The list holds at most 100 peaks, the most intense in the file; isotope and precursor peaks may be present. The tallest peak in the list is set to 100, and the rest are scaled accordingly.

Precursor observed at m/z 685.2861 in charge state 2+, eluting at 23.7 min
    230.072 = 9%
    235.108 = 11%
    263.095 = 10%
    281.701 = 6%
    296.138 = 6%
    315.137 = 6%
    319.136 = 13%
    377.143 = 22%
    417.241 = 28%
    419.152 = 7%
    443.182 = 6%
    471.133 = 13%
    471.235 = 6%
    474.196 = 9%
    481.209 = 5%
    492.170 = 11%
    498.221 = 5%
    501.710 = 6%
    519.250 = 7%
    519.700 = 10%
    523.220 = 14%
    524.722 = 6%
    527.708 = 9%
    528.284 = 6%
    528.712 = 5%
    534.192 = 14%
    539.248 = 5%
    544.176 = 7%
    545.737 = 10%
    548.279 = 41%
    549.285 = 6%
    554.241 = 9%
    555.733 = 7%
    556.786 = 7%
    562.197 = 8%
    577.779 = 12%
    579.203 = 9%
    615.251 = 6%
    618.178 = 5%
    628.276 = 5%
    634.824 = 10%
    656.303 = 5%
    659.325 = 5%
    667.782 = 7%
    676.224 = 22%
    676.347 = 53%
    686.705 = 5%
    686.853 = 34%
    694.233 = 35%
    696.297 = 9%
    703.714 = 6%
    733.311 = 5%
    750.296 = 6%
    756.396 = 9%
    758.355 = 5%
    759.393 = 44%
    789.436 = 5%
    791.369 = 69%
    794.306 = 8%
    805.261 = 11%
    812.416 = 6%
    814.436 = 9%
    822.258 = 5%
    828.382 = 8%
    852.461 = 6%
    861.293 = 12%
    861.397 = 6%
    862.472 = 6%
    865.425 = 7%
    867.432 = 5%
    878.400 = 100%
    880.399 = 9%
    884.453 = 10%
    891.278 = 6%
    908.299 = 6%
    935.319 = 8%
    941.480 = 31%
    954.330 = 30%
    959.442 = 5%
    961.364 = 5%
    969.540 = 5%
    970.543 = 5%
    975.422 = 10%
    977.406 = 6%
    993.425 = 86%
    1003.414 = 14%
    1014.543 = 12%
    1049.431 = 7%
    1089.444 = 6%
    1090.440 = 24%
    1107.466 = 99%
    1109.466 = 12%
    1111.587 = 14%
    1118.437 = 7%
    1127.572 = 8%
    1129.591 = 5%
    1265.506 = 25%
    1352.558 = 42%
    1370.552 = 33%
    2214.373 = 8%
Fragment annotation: y3 (417.241); y4 (548.279); y5 (676.347); y6 (791.369); y7 (878.400); y8 (993.425); y9 (1107.466); y9²⁺ (554.241); b3 (377.143); b4 (492.170); b5 (579.203); b6 (694.233); y5-NH3 (659.325); y8-H2O (975.422); y9-H2O (1089.444); y9-NH3 (1090.440); b6-H2O (676.224); b7-NH3 (805.261); b8-H2O (935.319); a2 (235.108); y4 13C (549.285)
Top hit: DFNDSDQMLER
P(correct): 0.99
Chemical formula: C55H84N16O23S | Calculated mass: 1368.5616 Da | Matched intensity: 46% | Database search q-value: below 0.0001 | Species: Periconia digitata | Precursor neutral mass: 1368.558 Da | Order not shown by the fragments: D1-F2, L9-R11

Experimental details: Species: Periconia digitata. Sample details: strain: Y3 (CNCM I-4278); material: mycelium. Proteolytic enzyme: trypsin. Data were collected on timsTOF Pro.